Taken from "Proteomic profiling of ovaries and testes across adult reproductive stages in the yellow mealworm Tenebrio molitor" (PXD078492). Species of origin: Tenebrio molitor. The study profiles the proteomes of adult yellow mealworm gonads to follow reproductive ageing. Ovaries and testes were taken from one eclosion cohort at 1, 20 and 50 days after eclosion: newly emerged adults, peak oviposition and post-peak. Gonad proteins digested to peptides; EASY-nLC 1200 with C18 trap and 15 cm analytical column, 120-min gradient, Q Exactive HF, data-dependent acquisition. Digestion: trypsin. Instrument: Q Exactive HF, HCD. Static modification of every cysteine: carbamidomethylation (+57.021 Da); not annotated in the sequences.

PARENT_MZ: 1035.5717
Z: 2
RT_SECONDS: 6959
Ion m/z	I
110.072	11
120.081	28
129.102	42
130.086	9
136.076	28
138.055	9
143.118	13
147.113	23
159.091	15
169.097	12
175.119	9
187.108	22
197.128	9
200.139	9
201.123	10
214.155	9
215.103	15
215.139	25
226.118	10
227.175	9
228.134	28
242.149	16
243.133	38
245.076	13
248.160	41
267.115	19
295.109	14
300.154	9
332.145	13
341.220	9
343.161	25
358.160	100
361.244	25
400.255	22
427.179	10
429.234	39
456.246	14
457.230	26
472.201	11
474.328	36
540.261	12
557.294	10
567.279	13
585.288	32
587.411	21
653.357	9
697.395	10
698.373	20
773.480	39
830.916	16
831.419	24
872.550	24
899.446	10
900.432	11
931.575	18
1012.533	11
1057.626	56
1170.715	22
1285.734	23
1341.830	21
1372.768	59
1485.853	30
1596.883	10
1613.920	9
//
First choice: LEDVQLSDLGQVGEILITK
How sure: very high
Could also be: none
Elemental formula: C91H156N22O32
Monoisotopic mass: 2069.1256 Da
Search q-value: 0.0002
Source protein: Heat shock protein 60 (GEV33_008105, A0A8J6LIB0)
Protein positions: 103-121
Precursor neutral mass: 2069.129 Da
Residues whose order the peaks leave open: L1-E2, G10-Q11, G13-E14
Explained peaks:
m/z 147.113: y1
m/z 248.160: y2
m/z 361.244: y3
m/z 474.328: y4
m/z 587.411: y5
m/z 773.480: y7
m/z 872.550: y8
m/z 1057.626: y10
m/z 1170.715: y11
m/z 1285.734: y12
m/z 1372.768: y13
m/z 1485.853: y14
m/z 1613.920: y15
m/z 243.133: b2
m/z 358.160: b3
m/z 457.230: b4
m/z 585.288: b5
m/z 698.373: b6
m/z 900.432: b8
m/z 129.102: y1-H2O
m/z 130.086: y1-NH3
m/z 1596.883: y15-NH3
m/z 567.279: b5-H2O
m/z 215.139: a2
m/z 429.234: a4
m/z 557.294: a5
m/z 187.108: int(DV-CO)
m/z 200.139: int(VQ-CO)
m/z 201.123: int(LS)
m/z 214.155: int(QL-CO)
m/z 215.103: int(DV)
m/z 227.175: int(IL)
m/z 228.134: int(VQ)
m/z 242.149: int(QL)
m/z 245.076: int(ED)
m/z 300.154: int(GEI)
m/z 341.220: int(VQL)
m/z 343.161: int(DVQ)
m/z 456.246: int(DVQL)
m/z 472.201: int(EDVQ)